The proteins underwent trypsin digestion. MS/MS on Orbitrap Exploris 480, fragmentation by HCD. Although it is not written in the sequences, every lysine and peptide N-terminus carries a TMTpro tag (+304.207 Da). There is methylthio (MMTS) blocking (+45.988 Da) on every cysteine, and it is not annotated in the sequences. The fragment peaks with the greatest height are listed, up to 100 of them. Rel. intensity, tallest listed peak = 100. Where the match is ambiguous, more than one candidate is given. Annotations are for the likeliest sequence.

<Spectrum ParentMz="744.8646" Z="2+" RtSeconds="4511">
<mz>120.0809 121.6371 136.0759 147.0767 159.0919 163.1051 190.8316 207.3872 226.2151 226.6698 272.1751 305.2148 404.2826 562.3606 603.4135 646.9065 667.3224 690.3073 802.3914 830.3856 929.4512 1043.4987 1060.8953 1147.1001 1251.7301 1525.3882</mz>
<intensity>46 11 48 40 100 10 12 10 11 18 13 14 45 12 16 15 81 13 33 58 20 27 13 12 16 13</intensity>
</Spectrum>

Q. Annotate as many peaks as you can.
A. 147.0767 y1 +Q | 404.2826 b1 +V | 667.3224 b3 +CN | 830.3856 b4 +Y | 929.4512 b5 +V | 1043.4987 b6 +N | 802.3914 a4 | 136.0759 Y immonium | 159.0919 W immonium | 305.2148 cleaved tag

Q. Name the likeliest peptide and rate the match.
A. VCNYVNWIQ
Reliability: confident, 99%

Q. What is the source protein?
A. Trypsin (P00761, Sus scrofa), residues 217 to 225.